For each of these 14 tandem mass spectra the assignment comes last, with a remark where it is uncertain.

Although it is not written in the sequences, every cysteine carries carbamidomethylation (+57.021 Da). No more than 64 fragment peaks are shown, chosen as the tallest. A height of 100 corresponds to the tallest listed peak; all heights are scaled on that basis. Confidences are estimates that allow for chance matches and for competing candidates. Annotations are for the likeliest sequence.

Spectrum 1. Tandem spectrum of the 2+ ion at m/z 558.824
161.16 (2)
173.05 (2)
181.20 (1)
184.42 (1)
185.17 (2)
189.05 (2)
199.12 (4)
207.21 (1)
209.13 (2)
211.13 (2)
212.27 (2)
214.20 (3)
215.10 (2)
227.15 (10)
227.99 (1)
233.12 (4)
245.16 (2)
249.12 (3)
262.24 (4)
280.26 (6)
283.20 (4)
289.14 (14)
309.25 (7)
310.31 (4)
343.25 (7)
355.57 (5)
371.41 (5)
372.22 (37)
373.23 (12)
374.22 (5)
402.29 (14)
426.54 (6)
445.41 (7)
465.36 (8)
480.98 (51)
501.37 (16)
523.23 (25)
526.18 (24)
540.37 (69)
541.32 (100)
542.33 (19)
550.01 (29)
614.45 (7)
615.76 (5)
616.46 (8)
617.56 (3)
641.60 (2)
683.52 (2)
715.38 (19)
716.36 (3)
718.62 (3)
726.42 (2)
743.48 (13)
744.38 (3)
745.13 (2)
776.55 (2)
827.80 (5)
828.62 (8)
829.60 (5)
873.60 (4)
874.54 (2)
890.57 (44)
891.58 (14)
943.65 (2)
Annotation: [(199.12, "a2"), (209.13, "b2-H2O"), (227.15, "b2"), (289.14, "y2"), (372.22, "y6 2+"), (374.22, "b3"), (402.29, "y3"), (501.37, "y4"), (550.01, "precursor-H2O 2+"), (614.45, "y5"), (616.46, "b5"), (617.56, "b5 isotope"), (715.38, "b6"), (716.36, "b6 isotope"), (743.48, "y6"), (744.38, "y6 isotope"), (828.62, "b7"), (829.60, "b7 isotope"), (873.60, "y7-NH3"), (874.54, "y7-NH3 isotope"), (890.57, "y7"), (891.58, "y7 isotope")]
Match: [Acetyl]-AIFEIVLNR, tentative

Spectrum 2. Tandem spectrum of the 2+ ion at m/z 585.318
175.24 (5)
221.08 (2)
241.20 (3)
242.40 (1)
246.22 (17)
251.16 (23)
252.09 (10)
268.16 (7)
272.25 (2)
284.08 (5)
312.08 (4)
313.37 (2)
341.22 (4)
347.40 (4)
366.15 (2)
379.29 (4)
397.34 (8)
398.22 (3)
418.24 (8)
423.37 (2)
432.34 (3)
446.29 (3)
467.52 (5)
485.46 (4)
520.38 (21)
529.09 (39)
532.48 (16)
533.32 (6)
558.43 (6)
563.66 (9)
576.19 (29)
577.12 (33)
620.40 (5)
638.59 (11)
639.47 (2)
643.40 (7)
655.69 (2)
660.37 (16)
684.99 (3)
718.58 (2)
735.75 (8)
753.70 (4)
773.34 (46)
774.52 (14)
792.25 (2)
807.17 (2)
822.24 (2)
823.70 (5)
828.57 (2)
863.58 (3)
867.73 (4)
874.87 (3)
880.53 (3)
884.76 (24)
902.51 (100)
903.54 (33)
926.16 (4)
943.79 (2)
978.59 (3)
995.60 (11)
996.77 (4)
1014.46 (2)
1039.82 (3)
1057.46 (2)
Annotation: [(175.24, "y1"), (251.16, "b2-NH3"), (268.16, "b2"), (272.25, "y2-H2O"), (347.40, "y3"), (379.29, "b3-H2O"), (397.34, "b3"), (398.22, "b3 isotope"), (418.24, "y4"), (532.48, "y5"), (533.32, "y5 isotope"), (576.19, "precursor-H2O 2+"), (620.40, "b5-H2O"), (638.59, "b5"), (639.47, "b5 isotope"), (643.40, "y6-NH3"), (660.37, "y6"), (773.34, "y7"), (774.52, "y7 isotope"), (823.70, "b7"), (863.58, "b8-NH3"), (880.53, "b8"), (902.51, "y8"), (903.54, "y8 isotope"), (978.59, "b9-NH3"), (995.60, "b9"), (996.77, "b9 isotope")]
Match: [Delta:H(2)C(2)]-IKELQNAGDR, tentative

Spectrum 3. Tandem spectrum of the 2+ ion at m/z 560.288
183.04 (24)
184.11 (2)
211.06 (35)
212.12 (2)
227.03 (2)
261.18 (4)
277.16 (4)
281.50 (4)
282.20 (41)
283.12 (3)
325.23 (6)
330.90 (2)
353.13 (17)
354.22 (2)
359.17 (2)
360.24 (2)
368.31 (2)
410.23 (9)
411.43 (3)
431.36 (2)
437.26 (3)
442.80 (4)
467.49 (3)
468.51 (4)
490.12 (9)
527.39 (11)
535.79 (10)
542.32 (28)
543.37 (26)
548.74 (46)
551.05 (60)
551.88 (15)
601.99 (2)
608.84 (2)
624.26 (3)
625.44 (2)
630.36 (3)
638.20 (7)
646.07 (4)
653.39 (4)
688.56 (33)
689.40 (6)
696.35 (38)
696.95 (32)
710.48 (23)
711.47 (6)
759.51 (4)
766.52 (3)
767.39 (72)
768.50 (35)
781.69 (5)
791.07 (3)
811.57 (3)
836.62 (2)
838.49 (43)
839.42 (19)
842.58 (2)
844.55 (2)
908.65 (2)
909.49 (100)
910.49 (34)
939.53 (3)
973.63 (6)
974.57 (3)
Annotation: [(183.04, "a2"), (211.06, "b2"), (282.20, "b3"), (325.23, "a4"), (353.13, "b4"), (354.22, "b4 isotope"), (410.23, "b5"), (411.43, "b5 isotope"), (490.12, "y4"), (551.05, "precursor-H2O 2+"), (630.36, "b7"), (653.39, "y5"), (710.48, "y6"), (711.47, "y6 isotope"), (767.39, "y7"), (768.50, "y7 isotope"), (838.49, "y8"), (839.42, "y8 isotope"), (844.55, "b9"), (909.49, "y9"), (910.49, "y9 isotope"), (973.63, "b10"), (974.57, "b10 isotope")]
Match: [Delta:H(2)C(2)]-ALAAGGYDVEK, leaning

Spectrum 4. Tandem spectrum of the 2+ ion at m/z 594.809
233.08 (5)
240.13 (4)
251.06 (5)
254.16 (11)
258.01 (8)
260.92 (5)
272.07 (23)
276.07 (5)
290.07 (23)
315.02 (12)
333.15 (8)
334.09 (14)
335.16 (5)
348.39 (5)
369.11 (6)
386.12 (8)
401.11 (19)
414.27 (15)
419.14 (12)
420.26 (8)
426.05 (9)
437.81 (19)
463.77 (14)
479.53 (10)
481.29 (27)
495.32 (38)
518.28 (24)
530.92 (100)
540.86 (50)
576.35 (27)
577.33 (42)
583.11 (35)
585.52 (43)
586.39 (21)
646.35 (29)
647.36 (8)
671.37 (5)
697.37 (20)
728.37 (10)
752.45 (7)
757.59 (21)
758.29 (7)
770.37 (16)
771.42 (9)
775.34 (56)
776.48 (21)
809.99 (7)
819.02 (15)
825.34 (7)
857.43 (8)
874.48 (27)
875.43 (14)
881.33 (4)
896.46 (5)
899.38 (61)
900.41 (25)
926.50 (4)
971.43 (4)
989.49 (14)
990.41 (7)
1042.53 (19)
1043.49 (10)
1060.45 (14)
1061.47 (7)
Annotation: [(290.07, "y2"), (315.02, "b4"), (414.27, "b5"), (419.14, "y3"), (437.81, "y7 2+"), (495.32, "y8 2+"), (518.28, "y4"), (530.92, "y9 2+"), (585.52, "precursor-H2O 2+"), (646.35, "y5"), (647.36, "y5 isotope"), (671.37, "b7"), (752.45, "b8-H2O"), (758.29, "y6-NH3"), (770.37, "b8"), (771.42, "b8 isotope"), (775.34, "y6"), (776.48, "y6 isotope"), (857.43, "y7-NH3"), (874.48, "y7"), (875.43, "y7 isotope"), (881.33, "b9-H2O"), (899.38, "b9"), (900.41, "b9 isotope"), (971.43, "y8-H2O"), (989.49, "y8"), (990.41, "y8 isotope"), (1042.53, "b10 or y9-H2O"), (1060.45, "y9"), (1061.47, "y9 isotope")]
Match: GAADVEKVEE[Methyl]K, leaning; alternatively GAADVEKVE[Methyl]EK, doubtful
Positional isomers that this scan does not fully resolve.
Source protein: Chromodomain-helicase-DNA-binding protein 4 (CHD4, Q14839)

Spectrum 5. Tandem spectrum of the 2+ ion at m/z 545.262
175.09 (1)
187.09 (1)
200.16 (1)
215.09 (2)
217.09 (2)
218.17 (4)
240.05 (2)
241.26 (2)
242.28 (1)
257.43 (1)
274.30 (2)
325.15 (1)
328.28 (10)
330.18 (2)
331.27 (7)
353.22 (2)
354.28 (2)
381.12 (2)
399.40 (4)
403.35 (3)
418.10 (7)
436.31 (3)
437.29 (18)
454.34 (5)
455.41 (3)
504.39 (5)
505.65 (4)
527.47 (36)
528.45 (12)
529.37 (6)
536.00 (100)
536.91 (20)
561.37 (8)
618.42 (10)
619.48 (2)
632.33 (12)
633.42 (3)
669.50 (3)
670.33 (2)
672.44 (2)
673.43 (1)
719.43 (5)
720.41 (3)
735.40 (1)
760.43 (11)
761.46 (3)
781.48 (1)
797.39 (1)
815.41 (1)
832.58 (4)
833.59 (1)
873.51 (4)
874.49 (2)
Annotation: [(217.09, "b2"), (330.18, "b3"), (437.29, "y7 2+"), (536.00, "precursor-H2O 2+"), (561.37, "y4"), (632.33, "y5"), (633.42, "y5 isotope"), (760.43, "y6"), (761.46, "y6 isotope"), (873.51, "y7"), (874.49, "y7 isotope")]
Match: SEIQAE[Methyl]QDR, fairly confident
Calculated mass: 1088.5098 Da
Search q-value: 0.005
Source protein: MICOS complex subunit MIC60 (IMMT, Q16891)

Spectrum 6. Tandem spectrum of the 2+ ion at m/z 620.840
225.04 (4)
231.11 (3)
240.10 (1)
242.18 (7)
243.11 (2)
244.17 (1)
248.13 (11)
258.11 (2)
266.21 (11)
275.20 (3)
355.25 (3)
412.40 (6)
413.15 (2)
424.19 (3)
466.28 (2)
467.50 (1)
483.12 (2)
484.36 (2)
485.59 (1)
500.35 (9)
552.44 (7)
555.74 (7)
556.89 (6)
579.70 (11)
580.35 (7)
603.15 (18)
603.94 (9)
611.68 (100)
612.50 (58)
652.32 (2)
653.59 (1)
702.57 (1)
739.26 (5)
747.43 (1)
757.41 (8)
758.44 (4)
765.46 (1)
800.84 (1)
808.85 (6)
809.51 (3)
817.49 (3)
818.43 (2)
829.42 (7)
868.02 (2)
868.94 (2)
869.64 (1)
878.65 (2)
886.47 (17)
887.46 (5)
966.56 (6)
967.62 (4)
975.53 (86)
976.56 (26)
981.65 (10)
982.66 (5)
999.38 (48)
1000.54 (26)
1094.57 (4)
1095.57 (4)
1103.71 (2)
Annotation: [(248.13, "b2-H2O"), (266.21, "b2"), (424.19, "y3"), (552.44, "y9 2+"), (611.68, "precursor-H2O 2+"), (817.49, "b7"), (818.43, "b7 isotope"), (878.65, "y7"), (975.53, "y8"), (976.56, "y8 isotope"), (1094.57, "b9"), (1103.71, "y9")]
Match: HKPLLIDM[Dioxidation]NK, fairly confident
Calculated mass: 1239.6645 Da
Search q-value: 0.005
Source protein: Plectin (PLEC, Q15149)

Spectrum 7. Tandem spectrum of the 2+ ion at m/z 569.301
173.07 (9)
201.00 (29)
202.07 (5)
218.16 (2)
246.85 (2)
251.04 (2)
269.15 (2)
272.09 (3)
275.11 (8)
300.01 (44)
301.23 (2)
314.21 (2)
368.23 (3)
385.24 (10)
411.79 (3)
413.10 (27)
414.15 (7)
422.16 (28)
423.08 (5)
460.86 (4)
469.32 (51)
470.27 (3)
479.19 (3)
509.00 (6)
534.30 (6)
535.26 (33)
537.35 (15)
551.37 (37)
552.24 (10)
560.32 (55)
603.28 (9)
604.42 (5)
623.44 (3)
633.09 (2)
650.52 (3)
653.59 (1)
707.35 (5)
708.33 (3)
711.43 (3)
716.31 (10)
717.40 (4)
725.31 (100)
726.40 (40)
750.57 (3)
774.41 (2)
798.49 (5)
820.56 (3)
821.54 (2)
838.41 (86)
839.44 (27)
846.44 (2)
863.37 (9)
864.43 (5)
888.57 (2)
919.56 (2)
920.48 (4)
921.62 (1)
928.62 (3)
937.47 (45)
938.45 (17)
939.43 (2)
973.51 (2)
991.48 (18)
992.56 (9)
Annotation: [(173.07, "a2"), (201.00, "b2"), (218.16, "y2"), (272.09, "a3"), (275.11, "y3"), (300.01, "b3"), (385.24, "a4"), (413.10, "b4"), (414.15, "b4 isotope"), (422.16, "y4"), (423.08, "y4 isotope"), (469.32, "y8 2+"), (535.26, "y5"), (560.32, "precursor-H2O 2+"), (603.28, "b5"), (604.42, "b5 isotope"), (707.35, "y6-H2O"), (716.31, "b6"), (717.40, "b6 isotope"), (725.31, "y6"), (726.40, "y6 isotope"), (838.41, "y7"), (839.44, "y7 isotope"), (863.37, "b7"), (864.43, "b7 isotope"), (937.47, "y8"), (938.45, "y8 isotope"), (991.48, "b9"), (992.56, "b9 isotope")]
Match: AEVLW[Trp->Kynurenin]LM[Oxidation]GAK, fairly confident
Calculated mass: 1136.5900 Da
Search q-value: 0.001
Source protein: Pre-mRNA-processing factor 6 (PRPF6, O94906)

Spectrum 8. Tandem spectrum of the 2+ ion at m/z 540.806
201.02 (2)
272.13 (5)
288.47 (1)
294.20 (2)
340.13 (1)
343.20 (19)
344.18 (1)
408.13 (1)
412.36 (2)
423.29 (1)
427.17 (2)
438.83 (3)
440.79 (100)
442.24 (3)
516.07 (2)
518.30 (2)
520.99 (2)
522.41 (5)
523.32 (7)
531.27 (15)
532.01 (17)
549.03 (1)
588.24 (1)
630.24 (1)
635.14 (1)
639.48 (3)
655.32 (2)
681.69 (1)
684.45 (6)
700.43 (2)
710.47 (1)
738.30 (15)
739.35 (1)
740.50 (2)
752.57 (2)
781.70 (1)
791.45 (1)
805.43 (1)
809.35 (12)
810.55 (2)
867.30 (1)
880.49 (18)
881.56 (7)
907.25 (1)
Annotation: [(201.02, "b2"), (272.13, "y2"), (343.20, "y3"), (440.79, "y8 2+"), (442.24, "y4"), (523.32, "y5-H2O"), (532.01, "precursor-H2O 2+"), (639.48, "b6"), (684.45, "y6"), (738.30, "b7"), (739.35, "b7 isotope"), (809.35, "b8"), (810.55, "b8 isotope"), (880.49, "y8"), (881.56, "y8 isotope")]
Match: AEPVE[Methyl]VVAPR, fairly confident
Calculated mass: 1079.5975 Da
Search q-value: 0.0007
Source protein: Poly [ADP-ribose] polymerase 1 (PARP1, P09874)

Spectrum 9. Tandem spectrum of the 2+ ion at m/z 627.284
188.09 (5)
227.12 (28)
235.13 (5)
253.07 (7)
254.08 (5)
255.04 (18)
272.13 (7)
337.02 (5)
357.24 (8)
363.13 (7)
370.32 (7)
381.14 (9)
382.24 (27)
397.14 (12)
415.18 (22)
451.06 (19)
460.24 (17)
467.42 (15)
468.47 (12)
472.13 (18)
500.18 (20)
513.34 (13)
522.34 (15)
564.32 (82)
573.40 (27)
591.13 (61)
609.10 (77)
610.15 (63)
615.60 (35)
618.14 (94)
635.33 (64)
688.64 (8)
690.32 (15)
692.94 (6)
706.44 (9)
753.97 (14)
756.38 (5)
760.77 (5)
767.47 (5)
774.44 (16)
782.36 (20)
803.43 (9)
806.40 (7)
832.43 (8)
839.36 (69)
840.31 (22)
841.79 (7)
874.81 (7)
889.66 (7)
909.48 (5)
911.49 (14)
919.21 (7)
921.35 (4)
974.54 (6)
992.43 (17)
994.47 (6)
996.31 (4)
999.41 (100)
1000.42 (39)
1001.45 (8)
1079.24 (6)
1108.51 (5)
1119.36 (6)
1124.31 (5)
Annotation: [(227.12, "a2"), (255.04, "b2"), (397.14, "b3-H2O"), (415.18, "b3"), (472.13, "b4"), (500.18, "y8 2+"), (564.32, "y4"), (618.14, "precursor-H2O 2+"), (635.33, "y5"), (690.32, "b6"), (782.36, "y6"), (839.36, "y7"), (840.31, "y7 isotope"), (999.41, "y8"), (1000.42, "y8 isotope")]
Match: [Delta:H(2)C(2)]-EVCGFAPYER, fairly confident
Calculated mass: 1252.5547 Da
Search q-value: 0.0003
Source protein: Large ribosomal subunit protein eL36 (RPL36, Q9Y3U8)

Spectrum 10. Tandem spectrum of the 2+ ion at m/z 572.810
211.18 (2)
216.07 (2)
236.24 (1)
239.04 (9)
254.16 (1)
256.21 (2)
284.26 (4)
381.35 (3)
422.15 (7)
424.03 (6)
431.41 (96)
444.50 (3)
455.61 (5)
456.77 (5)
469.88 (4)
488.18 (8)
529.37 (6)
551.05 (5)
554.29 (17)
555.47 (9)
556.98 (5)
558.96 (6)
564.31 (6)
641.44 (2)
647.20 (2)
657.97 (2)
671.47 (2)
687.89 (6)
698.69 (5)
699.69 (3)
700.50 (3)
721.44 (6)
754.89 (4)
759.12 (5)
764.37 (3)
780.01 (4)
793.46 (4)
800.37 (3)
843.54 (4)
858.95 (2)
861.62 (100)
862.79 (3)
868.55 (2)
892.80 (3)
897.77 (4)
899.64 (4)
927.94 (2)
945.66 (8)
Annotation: [(284.26, "b3"), (381.35, "b4"), (431.41, "y7 2+"), (764.37, "y6"), (843.54, "y7-H2O"), (861.62, "y7"), (862.79, "y7 isotope"), (899.64, "b8")]
Match: GLIPW[Trp->Kynurenin]EQAAR, fairly confident
Calculated mass: 1143.6037 Da
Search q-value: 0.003
Source protein: Epiplakin (EPPK1, P58107)

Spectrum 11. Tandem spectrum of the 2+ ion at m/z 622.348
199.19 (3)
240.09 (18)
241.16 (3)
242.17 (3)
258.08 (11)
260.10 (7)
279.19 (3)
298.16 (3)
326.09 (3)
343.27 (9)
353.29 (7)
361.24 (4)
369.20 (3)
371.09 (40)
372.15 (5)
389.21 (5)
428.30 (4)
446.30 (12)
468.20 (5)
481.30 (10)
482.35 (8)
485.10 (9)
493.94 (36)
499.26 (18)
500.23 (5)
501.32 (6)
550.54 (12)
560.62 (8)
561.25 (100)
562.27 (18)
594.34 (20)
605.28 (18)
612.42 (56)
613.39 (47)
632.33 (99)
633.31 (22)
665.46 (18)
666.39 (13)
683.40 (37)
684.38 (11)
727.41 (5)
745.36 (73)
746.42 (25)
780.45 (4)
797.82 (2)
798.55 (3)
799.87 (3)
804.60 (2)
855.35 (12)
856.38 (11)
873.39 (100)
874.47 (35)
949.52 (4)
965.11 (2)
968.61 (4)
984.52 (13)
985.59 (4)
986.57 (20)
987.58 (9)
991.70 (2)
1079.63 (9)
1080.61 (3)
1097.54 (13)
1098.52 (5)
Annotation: [(240.09, "b3-H2O"), (258.08, "b3"), (260.10, "y2"), (343.27, "a4"), (353.29, "b4-H2O"), (371.09, "b4"), (389.21, "y3"), (446.30, "y4"), (481.30, "b5-H2O"), (493.94, "y9 2+"), (499.26, "b5"), (500.23, "b5 isotope"), (550.54, "y10 2+"), (561.25, "y5"), (562.27, "y5 isotope"), (594.34, "b6-H2O"), (612.42, "b6"), (632.33, "y6"), (633.31, "y6 isotope"), (665.46, "b7-H2O"), (683.40, "b7"), (684.38, "b7 isotope"), (727.41, "y7-H2O"), (745.36, "y7"), (746.42, "y7 isotope"), (780.45, "b8-H2O"), (798.55, "b8"), (855.35, "b9"), (873.39, "y8"), (874.47, "y8 isotope"), (968.61, "y9-H2O"), (984.52, "b10"), (985.59, "b10 isotope"), (986.57, "y9"), (987.58, "y9 isotope"), (1079.63, "b11-H2O"), (1097.54, "b11"), (1098.52, "b11 isotope")]
Match: GSIIQLAN[Deamidated]GELK, confident
Calculated mass: 1242.6820 Da
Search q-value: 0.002
Source protein: Ataxin-1 (ATXN1, P54253)

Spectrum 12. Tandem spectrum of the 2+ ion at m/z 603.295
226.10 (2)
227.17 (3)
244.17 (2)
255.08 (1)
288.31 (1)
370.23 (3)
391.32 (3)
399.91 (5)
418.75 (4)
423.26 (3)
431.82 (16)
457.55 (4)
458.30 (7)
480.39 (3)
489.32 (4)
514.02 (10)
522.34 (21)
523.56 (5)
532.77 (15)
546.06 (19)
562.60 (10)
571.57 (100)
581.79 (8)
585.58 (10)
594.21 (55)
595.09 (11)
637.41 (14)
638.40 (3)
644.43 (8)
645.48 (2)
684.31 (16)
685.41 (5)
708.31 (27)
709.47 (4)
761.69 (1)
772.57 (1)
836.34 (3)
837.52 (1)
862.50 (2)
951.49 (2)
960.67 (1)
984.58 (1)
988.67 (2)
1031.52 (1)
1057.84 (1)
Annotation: [(227.17, "a2"), (288.31, "y2"), (370.23, "b3"), (418.75, "y7 2+"), (480.39, "b4-H2O"), (522.34, "y4"), (532.77, "y9 2+"), (594.21, "precursor-H2O 2+"), (637.41, "y5"), (638.40, "y5 isotope"), (684.31, "b6"), (685.41, "b6 isotope"), (708.31, "y6"), (709.47, "y6 isotope"), (836.34, "y7"), (837.52, "y7 isotope"), (1031.52, "b9")]
Match: [Delta:H(2)C(2)]-DLDKADSM[Oxidation]IR, fairly confident
Calculated mass: 1204.5758 Da
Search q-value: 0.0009
Source protein: Plectin (PLEC, Q15149)

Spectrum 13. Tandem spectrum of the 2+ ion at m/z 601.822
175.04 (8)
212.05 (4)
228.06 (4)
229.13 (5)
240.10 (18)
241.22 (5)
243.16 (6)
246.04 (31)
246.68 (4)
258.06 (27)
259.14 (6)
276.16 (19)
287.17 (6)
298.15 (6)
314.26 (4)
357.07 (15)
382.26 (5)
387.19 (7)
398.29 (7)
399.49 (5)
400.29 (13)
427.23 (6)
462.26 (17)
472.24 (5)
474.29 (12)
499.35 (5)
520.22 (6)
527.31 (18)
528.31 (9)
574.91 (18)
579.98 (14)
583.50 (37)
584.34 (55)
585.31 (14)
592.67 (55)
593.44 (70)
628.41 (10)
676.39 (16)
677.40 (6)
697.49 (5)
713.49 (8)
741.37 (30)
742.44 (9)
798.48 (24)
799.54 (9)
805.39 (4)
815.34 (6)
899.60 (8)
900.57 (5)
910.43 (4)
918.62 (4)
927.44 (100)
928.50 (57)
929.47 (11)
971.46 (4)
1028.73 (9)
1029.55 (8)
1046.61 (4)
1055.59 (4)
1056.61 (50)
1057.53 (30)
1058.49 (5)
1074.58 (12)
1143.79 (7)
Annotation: [(258.06, "y2-H2O"), (276.16, "y2"), (387.19, "y3-H2O"), (398.29, "b3"), (462.26, "y4"), (499.35, "a4"), (527.31, "b4"), (592.67, "precursor-H2O 2+"), (628.41, "b5"), (676.39, "y6"), (677.40, "y6 isotope"), (713.49, "a6"), (741.37, "b6"), (742.44, "b6 isotope"), (798.48, "b7"), (799.54, "b7 isotope"), (805.39, "y7"), (910.43, "b8-NH3"), (918.62, "y8"), (927.44, "b8"), (928.50, "b8 isotope"), (1046.61, "y9"), (1056.61, "b9"), (1057.53, "b9 isotope")]
Match: RQLETLGQ[Deamidated]EK, confident
Calculated mass: 1201.6303 Da
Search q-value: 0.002
Source protein: Keratin, type II cytoskeletal 8 (KRT8, P05787)

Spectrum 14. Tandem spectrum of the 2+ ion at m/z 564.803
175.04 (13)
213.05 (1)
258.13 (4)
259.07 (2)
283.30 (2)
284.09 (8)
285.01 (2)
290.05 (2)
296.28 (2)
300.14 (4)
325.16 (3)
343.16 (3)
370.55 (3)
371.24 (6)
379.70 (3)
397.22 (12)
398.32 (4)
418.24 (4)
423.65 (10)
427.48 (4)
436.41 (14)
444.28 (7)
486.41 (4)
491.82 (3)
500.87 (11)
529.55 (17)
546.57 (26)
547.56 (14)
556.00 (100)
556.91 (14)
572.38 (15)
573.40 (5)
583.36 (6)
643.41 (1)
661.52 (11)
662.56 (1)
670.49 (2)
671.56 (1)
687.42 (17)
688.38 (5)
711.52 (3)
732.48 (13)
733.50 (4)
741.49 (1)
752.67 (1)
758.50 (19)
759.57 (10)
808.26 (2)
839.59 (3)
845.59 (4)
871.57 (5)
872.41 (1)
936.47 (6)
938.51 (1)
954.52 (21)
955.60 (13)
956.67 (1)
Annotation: -
Match: unknown

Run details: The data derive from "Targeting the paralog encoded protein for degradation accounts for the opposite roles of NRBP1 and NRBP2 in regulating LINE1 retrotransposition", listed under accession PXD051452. Sample species: Homo sapiens. The sample was digested using trypsin. The fragment scans are low resolution (about ±0.5 m/z).